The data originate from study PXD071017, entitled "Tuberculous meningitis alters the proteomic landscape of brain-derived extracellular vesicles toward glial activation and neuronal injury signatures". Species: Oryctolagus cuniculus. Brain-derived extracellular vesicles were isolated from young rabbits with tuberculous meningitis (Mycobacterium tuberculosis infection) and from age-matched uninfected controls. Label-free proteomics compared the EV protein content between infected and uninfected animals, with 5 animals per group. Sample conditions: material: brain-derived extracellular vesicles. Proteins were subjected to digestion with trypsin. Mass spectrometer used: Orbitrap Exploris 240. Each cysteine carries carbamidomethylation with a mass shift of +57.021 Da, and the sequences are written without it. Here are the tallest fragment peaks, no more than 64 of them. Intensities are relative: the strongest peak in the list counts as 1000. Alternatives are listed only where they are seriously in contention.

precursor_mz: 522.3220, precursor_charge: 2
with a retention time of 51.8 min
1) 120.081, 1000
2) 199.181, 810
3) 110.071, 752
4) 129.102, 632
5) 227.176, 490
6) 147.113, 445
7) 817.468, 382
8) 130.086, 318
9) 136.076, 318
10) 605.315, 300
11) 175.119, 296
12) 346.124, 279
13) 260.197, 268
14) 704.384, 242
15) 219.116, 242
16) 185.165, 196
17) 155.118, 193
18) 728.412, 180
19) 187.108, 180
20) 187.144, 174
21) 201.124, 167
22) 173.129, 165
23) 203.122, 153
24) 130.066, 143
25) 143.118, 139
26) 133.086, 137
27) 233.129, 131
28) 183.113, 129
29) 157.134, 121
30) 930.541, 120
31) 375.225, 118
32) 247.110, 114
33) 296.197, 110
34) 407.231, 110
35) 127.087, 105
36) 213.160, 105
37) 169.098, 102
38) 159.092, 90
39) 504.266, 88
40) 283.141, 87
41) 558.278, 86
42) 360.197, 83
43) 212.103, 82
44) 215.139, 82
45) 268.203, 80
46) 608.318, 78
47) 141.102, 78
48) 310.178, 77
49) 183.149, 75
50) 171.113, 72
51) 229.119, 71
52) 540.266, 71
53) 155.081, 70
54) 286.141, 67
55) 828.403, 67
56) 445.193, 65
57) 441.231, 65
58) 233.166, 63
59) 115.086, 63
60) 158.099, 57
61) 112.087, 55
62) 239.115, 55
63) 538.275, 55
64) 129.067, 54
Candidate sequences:
  ILLVTEDLK, probability 99%
Modifications: none | Molecular formula: C48H86N10O15 | Monoisotopic mass: 1042.6274 Da | Precursor mass error: +1.9 ppm | Bond coverage: 7 of 8 | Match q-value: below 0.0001 | Protein: Peptidyl-prolyl cis-trans isomerase D (PPID, G1SRB6) | Residues: 218-226
Interpreted peaks: y1-H2O = 129.10, y1-NH3 = 130.09, y1 = 147.11, a2 = 199.18, b2 = 227.18, y2 = 260.20, internal TED = 346.12, y3 = 375.23, internal VTED = 445.19, y4 = 504.27, y5 = 605.32, y6 = 704.38, y7 = 817.47